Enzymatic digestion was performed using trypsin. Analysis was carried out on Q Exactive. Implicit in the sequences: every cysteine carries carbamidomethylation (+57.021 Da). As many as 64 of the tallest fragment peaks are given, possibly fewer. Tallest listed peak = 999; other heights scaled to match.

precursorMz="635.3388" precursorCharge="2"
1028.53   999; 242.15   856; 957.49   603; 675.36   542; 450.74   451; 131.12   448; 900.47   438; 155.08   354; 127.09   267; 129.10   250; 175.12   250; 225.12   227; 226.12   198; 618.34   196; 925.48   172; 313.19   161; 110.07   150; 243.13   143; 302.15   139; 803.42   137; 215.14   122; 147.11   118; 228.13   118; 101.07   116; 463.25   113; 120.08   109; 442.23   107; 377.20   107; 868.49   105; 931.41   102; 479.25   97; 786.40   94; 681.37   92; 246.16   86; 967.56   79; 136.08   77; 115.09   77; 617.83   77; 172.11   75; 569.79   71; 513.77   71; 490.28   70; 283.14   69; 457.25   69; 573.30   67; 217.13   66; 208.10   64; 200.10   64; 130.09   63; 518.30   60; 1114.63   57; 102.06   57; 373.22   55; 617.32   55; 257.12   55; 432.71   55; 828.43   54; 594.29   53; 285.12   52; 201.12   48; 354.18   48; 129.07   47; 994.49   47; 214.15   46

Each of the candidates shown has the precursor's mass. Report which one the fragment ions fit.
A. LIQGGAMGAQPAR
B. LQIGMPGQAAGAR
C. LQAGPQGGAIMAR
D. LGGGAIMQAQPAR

Option: C; peptide: LQAGPQGGAIMAR. Matched b and y ions stand at 2 for A, 5 for B, 14 for C and 3 for D.

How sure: 0.99
Peak labels: 101.07 = Q immonium | 127.09 = internal GP-28 | 129.07 = internal AG | 155.08 = internal GP | 172.11 = internal QA-28 | 175.12 = y1 | 200.10 = internal QA | 214.15 = a2 | 225.12 = b2-17 | 226.12 = internal PQ | 242.15 = b2 | 246.16 = y2 | 257.12 = internal QAG | 283.14 = internal GPQ | 313.19 = b3 | 354.18 = internal QAGP | 377.20 = y3 | 442.23 = y9-17(2+) | 450.74 = y9(2+) | 479.25 = y10(2+) | 490.28 = y4 | 618.34 = y6 | 675.36 = y7 | 786.40 = y8-17 | 803.42 = y8 | 900.47 = y9 | 957.49 = y10 | 1028.53 = y11